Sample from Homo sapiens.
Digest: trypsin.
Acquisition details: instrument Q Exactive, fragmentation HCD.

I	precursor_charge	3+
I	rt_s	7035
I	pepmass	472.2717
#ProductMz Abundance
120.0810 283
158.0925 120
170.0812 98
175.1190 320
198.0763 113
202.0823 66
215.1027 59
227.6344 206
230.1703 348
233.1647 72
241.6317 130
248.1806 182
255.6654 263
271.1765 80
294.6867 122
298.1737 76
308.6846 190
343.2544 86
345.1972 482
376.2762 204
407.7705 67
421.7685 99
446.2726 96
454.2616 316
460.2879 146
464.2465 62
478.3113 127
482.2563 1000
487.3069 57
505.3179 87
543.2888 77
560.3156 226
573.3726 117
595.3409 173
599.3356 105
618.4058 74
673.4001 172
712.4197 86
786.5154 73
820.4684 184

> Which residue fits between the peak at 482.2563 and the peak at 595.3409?
Gap: 113.0846 | Match: leucine or isoleucine (L/I) | Residue mass: 113.0841

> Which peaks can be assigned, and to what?
175.12,y1 +R
446.27,y4 +SAL
560.32,y5 +N
673.40,y6 +L
820.47,y7 +F
345.20,b1 +(+229.16)-D
482.26,b2 +H
241.63,b2++
595.34,b3 +I
298.17,b3++
158.09,y1-NH3
271.18,y2-NH3
543.29,y5-NH3
464.25,b2-H2O
454.26,a2
202.08,int(NS)
120.08,imm(F)
230.17,cleaved tag

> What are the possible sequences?
(+229.16)-DHIFLNSALR (firm, 99%)

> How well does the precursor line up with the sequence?
We calculate m/z 472.2717, so the error is +0.1 ppm.